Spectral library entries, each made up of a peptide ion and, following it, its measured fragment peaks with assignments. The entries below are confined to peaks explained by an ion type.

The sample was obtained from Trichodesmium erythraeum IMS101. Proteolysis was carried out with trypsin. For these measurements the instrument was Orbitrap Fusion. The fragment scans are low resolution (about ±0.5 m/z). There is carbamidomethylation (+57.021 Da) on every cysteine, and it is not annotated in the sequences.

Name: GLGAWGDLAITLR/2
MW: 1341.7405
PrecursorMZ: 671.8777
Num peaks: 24
143.07 134 a2+
159.03 181 imm. W
171.09 108 b2+
175.13 84 y1+
228.09 363 b3+
271.12 160 a4+ or y2-NH3+
299.16 68 b4+
372.16 86 y3-NH3+
389.17 89 y3+
457.27 53 a5+
502.32 83 y4+
573.33 232 y5+
574.41 50 y5+ iso1
686.41 349 y6+
687.38 108 y6+ iso1
801.41 220 y7+
802.46 67 y7+ iso1
858.46 999 y8+
859.45 344 y8+ iso1
1044.52 607 y9+
1045.59 318 y9+ iso1
1115.60 58 y10+
1172.56 135 y11+
1173.60 76 y11+ iso1
Match confidence: 99%

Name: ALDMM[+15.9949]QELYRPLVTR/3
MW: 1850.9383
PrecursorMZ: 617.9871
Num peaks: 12
136.12 404 imm. Y
157.12 941 a2+ or y1-H2O+
175.14 261 y1+
185.14 291 b2+
300.17 290 b3+
509.31 191 y8++
574.33 235 y9++
585.33 432 y5+
637.81 565 y10++
711.34 461 y11++
777.35 419 y12++
834.86 999 y13++
Match confidence: 95%

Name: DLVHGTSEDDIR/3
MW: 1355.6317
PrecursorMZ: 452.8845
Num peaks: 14
175.17 269 y1+
201.15 724 a2+
229.01 102 b2+
271.14 93 y2-NH3+
288.17 999 y2+
403.21 236 y3+
404.26 67 y3+ iso1
518.24 255 y4+
519.22 78 y4+ iso1
522.26 67 b5+
612.19 65 y11-H2O++
647.23 65 y5+
892.32 147 y8+
893.39 97 y8+ iso1
Match confidence: 99%